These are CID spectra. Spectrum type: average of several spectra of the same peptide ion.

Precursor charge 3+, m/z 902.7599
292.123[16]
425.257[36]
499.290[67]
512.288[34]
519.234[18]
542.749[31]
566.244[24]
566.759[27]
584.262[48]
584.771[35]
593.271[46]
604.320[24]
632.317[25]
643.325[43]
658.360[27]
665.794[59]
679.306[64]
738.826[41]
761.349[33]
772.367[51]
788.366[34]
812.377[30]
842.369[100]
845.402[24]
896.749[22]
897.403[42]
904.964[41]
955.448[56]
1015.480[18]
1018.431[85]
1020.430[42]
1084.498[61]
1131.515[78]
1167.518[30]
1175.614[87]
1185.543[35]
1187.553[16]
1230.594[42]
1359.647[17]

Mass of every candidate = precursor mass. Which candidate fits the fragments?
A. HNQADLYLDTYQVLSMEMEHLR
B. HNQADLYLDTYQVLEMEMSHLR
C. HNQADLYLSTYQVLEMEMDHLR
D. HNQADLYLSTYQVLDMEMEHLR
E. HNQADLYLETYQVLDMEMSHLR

Answer: E

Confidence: 0.99
Peak identities: int. YQ = 292.123 | y3 = 425.257 | y4 = 512.288 | b9++ = 542.749 | b10-H2O++ = 584.262 | b10-H2O++ iso1 = 584.771 | b10++ = 593.271 | y5 = 643.325 | b11-H2O++ = 665.794 | b6 = 679.306 | b12++ = 738.826 | y12++ = 761.349 | y6 = 772.367 | b13++ = 788.366 | b7 = 842.369 | precursor-H2O+++ = 896.749 | b8 = 955.448 | y8 = 1018.431 | b9 = 1084.498 | y9 = 1131.515 | b10-H2O = 1167.518 | b10 = 1185.543 | y10 = 1230.594